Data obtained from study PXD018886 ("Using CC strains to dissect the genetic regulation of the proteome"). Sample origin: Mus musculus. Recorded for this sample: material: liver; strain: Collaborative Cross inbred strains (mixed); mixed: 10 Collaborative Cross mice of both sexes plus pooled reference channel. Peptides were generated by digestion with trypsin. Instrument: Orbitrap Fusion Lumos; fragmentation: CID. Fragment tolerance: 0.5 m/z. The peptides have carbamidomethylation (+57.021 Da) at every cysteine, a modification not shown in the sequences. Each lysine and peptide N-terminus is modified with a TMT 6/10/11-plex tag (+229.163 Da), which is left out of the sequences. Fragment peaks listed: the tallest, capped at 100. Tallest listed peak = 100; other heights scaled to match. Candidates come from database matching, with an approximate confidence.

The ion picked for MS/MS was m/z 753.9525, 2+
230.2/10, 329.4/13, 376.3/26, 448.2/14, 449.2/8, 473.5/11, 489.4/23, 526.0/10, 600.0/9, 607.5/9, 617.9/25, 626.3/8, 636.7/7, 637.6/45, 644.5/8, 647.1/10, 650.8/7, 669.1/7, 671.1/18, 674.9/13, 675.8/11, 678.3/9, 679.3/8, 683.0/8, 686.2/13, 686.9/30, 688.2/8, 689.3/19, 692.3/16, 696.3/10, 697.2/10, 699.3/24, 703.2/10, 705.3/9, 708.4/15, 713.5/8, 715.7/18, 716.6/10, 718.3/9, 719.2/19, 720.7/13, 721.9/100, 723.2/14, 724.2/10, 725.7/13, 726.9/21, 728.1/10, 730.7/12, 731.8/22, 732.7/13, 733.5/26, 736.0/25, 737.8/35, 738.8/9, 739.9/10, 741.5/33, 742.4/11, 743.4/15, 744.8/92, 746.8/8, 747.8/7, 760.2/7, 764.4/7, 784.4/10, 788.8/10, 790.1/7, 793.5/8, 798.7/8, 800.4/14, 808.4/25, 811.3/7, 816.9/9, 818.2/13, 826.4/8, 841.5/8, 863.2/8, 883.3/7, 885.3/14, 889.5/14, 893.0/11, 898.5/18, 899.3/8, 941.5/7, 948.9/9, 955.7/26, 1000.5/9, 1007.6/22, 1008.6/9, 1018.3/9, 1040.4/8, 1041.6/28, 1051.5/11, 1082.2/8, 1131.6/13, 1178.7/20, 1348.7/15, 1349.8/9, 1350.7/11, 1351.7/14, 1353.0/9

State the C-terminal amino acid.
Lysine, K.

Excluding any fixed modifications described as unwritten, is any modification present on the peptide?
No, none to report.

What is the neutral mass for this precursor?
Neutral mass = 2 × (m/z − 1.00728) = 1505.890 Da.

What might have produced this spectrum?
VCETVSLLK
Match confidence: 99%

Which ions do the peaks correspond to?
744.8 → p-H2O(2+)
376.3 → y1
489.4 → y2
1178.7 → y8
719.2 → b4
689.3 → y4
800.4 → b5-H2O
889.5 → y6
1131.6 → b8
329.4 → b1

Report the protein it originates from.
DExD/H box helicase 60 (Ddx60, E9PZQ1), residues 241 to 249.

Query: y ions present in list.
y1, y2, y4, y6 and y8.